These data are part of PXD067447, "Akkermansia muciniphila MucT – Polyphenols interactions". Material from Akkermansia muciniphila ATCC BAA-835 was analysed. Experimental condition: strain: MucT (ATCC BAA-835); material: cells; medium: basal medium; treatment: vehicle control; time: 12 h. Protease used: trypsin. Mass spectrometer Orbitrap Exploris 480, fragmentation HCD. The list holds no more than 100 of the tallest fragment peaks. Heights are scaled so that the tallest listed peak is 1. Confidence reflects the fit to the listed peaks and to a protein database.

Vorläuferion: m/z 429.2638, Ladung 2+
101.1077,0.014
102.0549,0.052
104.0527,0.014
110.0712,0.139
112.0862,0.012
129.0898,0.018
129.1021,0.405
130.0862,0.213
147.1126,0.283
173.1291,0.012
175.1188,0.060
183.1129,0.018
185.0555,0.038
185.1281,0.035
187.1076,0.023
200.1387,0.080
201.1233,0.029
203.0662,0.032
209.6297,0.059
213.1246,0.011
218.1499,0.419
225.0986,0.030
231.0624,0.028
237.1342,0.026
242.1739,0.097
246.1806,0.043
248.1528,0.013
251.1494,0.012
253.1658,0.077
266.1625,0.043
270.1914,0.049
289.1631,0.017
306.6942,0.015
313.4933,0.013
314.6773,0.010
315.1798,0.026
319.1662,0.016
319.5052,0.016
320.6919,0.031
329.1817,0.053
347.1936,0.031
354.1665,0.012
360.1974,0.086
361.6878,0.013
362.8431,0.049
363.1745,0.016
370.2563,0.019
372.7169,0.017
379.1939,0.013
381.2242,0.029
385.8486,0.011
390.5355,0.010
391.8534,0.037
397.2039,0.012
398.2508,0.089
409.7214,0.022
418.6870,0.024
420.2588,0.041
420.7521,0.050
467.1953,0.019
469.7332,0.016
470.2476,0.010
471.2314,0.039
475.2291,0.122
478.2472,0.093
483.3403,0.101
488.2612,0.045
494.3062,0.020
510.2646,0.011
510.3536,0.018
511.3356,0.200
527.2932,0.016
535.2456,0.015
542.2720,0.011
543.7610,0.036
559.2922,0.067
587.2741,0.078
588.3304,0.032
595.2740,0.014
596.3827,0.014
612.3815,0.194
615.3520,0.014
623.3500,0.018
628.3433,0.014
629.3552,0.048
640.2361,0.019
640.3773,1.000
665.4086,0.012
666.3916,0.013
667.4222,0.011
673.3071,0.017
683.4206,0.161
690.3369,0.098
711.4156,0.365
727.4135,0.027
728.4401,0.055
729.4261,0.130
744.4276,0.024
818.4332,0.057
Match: IRQIEAK
Confidence: 99%
Modifications: none
Theoretical neutral mass: 856.5131 Da
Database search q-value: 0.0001
Taxon: Akkermansia muciniphila
Measured neutral mass: 856.513 Da
Stretches of unproven order: none
Ions assigned:
K immonium: 101.1077
E immonium: 102.0549
R-NH3 immonium: 112.0862
y1-H2O+: 129.1021
y1-NH3+: 130.0862
y1+: 147.1126
y2-H2O+: 200.1387
y2-NH3+: 201.1233
y2+: 218.1499
b2-NH3+: 253.1658
b2+: 270.1914
b5++: 320.6919
y3-H2O+: 329.1817
y3+: 347.1936
a3+: 370.2563
y6++: 372.7169
b3-NH3+: 381.2242
b3+: 398.2508
precursor-H2O++: 420.2588
precursor-NH3++: 420.7521
a4+: 483.3403
b4-NH3+: 494.3062
b4+: 511.3356
int RQIE: 527.2932
y5+: 588.3304
a5+: 612.3815
b5-NH3+: 623.3500
b5+: 640.3773
a6+: 683.4206
b6+: 711.4156
y6-NH3+: 727.4135
y6+: 744.4276